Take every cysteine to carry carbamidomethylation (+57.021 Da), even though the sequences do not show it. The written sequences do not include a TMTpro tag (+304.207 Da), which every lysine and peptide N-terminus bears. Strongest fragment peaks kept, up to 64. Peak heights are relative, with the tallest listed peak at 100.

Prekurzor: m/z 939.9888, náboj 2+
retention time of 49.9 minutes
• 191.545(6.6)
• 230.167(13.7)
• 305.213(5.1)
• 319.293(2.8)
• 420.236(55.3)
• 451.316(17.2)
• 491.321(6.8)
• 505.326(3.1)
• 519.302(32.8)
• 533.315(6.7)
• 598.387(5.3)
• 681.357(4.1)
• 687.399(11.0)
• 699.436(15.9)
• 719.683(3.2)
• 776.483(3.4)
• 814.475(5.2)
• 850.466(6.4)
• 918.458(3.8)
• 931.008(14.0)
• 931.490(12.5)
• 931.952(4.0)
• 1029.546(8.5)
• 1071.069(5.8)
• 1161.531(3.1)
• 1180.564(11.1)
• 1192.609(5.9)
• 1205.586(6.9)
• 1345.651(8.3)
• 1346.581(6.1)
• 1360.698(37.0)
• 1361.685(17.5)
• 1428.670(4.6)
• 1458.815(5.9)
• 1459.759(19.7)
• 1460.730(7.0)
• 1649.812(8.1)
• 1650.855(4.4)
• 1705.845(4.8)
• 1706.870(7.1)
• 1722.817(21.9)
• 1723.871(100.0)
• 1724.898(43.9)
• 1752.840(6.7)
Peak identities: 451.316 (y1), 598.387 (y2), 699.436 (y3), 814.475 (y4), 1029.546 (y6), 1192.609 (y7), 1360.698 (y9), 1459.759 (y10), 420.236 (b1), 519.302 (b2), 687.399 (b4), 850.466 (b5), 1180.564 (b8), 1428.670 (b10), 491.321 (a2), 931.008 (p-H2O++), 931.490 (p-NH3++), 305.213 (cleaved tag)
Best candidate: DVPAYSQDTFK
How sure: highly likely
Modifications: only the fixed ones; Backbone bonds with an ion: 8 of 10; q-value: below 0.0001; Species: Homo sapiens; Observed mass: 1877.963 Da; Residues the ladder does not order: P3-A4, S6-Q7

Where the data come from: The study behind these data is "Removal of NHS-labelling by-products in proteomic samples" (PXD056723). Species in the dataset: Homo sapiens and Bos taurus. Sample details: strain: Expi293; material: cell line tryptic peptides; treatment: Tris quench. Digestion: trypsin. Measured on Orbitrap Ascend (HCD).